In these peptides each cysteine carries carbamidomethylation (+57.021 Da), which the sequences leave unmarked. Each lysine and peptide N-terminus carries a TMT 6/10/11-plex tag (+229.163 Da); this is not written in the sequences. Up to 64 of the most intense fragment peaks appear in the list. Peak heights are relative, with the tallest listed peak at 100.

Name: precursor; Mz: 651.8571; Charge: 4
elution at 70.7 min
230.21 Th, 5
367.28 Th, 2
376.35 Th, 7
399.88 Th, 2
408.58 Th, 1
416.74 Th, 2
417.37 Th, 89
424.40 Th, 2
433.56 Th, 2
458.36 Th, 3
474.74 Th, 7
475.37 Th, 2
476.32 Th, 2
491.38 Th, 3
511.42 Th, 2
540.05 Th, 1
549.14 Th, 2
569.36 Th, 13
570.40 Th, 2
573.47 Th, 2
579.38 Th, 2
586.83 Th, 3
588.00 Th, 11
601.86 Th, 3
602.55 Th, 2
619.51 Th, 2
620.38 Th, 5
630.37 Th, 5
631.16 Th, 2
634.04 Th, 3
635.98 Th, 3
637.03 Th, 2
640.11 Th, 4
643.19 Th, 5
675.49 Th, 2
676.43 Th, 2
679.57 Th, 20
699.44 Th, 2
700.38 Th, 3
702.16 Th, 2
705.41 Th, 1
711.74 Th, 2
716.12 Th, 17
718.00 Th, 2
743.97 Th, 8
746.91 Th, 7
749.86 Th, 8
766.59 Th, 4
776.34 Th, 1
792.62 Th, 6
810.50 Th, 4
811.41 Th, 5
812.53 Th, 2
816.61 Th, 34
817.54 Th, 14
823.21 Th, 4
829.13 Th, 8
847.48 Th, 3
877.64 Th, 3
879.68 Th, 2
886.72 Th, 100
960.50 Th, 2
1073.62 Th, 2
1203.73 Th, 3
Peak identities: 376.35: y1 +K | 491.38: y2 +D | 620.38: y3 +E | 417.37: y5^2 +GR | 588.00: y8^2 +PED | 766.59: y9^2 +K | 823.21: y10^2 +L | 549.14: y10^3 | 635.98: y12^3 +FL | 679.57: y13^3 +M | 746.91: y15^3 +SD | 367.28: b1 +H | 569.36: b3 +SD | 700.38: b4 +M | 847.48: b5 +F | 960.50: b6 +L | 716.12: b8^2 +LK | 829.13: b10^2 +PE | 886.72: b11^2 +D | 743.97: b15^3 | 816.61: y5-17 | 877.64: b11-18^2 | 570.40: b3 M+1 | 817.54: y5-17 M+1
Candidates, best first:
1. HSDMFLLKPEDGREDK - 0.99
Mods: only the fixed ones
Formula: C106[13C]12H189N26[15N]3O34S
Monoisotopic mass: 2603.3986 Da
Share of listed intensity explained: 77%
Bond coverage: 12 of 15
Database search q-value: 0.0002
Protein match: Kelch domain-containing protein 4 (KLHDC4, Q8TBB5)
Precursor neutral mass: 2603.399 Da

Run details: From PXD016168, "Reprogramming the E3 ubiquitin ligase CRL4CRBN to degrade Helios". This one is from Homo sapiens. Experimental condition: run type: fraction series; strain: Jurkat; material: cells; health: T-cell acute lymphoblastic leukemia cell line; time: 4 hours; tmt channels: vehicle (DMSO) x3, ALV1 1 µM, ALV2 1 µM; fraction: 22. The enzyme used for digestion was trypsin. For these measurements the instrument was Orbitrap Fusion Lumos and fragmentation was done by CID. Fragments were measured at unit resolution, so match them within 0.5 m/z.